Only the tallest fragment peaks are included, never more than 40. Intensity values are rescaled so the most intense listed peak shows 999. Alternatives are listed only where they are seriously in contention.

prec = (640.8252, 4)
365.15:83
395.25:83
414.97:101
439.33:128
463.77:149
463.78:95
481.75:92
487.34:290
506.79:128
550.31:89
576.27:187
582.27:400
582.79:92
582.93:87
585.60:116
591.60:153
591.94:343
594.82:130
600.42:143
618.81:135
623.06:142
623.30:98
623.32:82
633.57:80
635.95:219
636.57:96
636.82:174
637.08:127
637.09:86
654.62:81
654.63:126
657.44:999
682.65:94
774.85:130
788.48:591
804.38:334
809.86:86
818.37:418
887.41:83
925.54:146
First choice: ARERFSQSAEDPSSSHMGIKIRA
Probability correct: 0.90
Formula: C106H174N36O36S; Theoretical neutral mass: 2559.2612 Da; Precursor error: +4.1 ppm; Matched intensity: 51%; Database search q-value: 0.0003; Protein match: Seminal vesicle secretory protein 5 (Svs5, P30933); Residues: 22-44; Protein's organism: Mus musculus; Neutral mass: 2559.272 Da
Annotation: 487.34 y4, 600.42 y5, 657.44 y6, 788.48 y7, 925.54 y8, 506.79 y9^2+, 550.31 y10^2+, 623.06 y22^4+, 481.75 b8^2+, 774.85 b14^2+, 818.37 b15^2+, 591.60 b16^3+, 809.86 b15-NH3^2+, 636.57 precursor-NH3^4+, 636.82 precursor-NH3^4+ iso1

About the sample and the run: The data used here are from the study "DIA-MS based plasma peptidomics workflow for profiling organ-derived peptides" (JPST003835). The sample is from Mus musculus. Enzyme: none (no digestion step). The instrument was timsTOF HT.